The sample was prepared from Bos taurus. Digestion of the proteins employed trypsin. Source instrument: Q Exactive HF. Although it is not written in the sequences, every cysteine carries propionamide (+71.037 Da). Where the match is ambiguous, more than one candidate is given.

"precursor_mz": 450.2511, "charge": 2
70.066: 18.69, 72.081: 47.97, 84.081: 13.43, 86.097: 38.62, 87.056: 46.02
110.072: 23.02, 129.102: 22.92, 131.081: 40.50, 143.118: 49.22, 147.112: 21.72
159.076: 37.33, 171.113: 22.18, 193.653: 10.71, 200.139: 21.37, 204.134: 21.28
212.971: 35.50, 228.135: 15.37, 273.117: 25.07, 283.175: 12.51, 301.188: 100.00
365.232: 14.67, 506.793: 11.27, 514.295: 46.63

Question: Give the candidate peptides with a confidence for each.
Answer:
#1 SANLGGVPGK, probability 99%

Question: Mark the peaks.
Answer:
m/z 147.112: y1
m/z 204.134: y2
m/z 301.188: y3
m/z 514.295: y6
m/z 159.076: b2
m/z 273.117: b3
m/z 129.102: y1-18
m/z 283.175: y3-18
m/z 131.081: a2
m/z 143.118: internal LG-28
m/z 171.113: internal LG
m/z 200.139: internal NL-28
m/z 228.135: internal NL
m/z 70.066: immonium P
m/z 72.081: immonium V
m/z 84.081: immonium K-17
m/z 86.097: immonium L/I
m/z 87.056: immonium N

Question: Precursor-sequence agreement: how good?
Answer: The expected m/z is 450.2509, making the error +0.5 ppm.

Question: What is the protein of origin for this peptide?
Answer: Thioredoxin reductase-like selenoprotein T (SELENOT, A6QP01), residues 20 to 29.